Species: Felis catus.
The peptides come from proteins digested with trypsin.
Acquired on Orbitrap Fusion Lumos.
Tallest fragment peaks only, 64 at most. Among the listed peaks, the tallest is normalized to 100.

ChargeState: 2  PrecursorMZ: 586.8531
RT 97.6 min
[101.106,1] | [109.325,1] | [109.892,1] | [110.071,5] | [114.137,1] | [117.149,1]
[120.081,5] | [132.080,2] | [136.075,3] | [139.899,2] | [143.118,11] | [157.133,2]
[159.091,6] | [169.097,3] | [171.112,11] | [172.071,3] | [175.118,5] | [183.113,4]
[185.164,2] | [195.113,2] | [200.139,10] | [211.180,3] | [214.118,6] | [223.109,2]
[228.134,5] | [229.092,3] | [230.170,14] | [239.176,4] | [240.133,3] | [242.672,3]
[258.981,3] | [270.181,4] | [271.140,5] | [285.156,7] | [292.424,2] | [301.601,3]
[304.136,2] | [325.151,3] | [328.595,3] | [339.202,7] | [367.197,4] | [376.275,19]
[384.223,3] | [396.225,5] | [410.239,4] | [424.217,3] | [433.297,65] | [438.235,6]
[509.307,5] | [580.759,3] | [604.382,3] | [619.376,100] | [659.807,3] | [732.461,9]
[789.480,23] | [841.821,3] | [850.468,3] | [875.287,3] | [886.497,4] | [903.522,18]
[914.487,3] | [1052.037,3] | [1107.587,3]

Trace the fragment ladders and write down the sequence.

Taking the precursor at m/z 586.8531 with its charge of 2+, we get a neutral mass of 1171.692 Da.

The y series is read from the C-terminus and starts from water plus a proton (19.018):
y1 376.275: +357.257 = K(+229.16)
y2 433.297: +57.022 = G
y3 619.376: +186.079 = W
y4 732.461: +113.085 = L/I
y5 789.480: +57.019 = G
y6 903.522: +114.042 = N
From the last y ion to the intact peptide (MH+): 269.18 = a mass that would fit L/I + R

b series, read from the N-terminus, beginning at a proton (1.007):
b2 171.112: +170.105 = a mass that would fit A + V, or G + L/I
b3 270.181: +99.069 = V
b4 384.223: +114.042 = N

Partial sequence: <170.105>VNGLWGK(tmt). L stands for leucine or isoleucine, which have the same mass.

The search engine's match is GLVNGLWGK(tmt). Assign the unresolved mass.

GL weighs 170.106, for the gap of 170.105.
Total: 1171.692 Da calculated, 1171.692 Da from the precursor.

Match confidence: near certain, 99%
Labelled peaks: 143.118 a2, 159.091 imm(W), 171.112 b2, 172.071 internal NG, 214.118 internal VN, 230.170 whole tag, 270.181 b3, 271.140 internal VNG, 285.156 internal NGL, 367.197 b4-NH3, 376.275 y1, 384.223 b4, 424.217 b5-NH3, 433.297 y2, 619.376 y3, 732.461 y4, 789.480 y5, 886.497 y6-NH3, 903.522 y6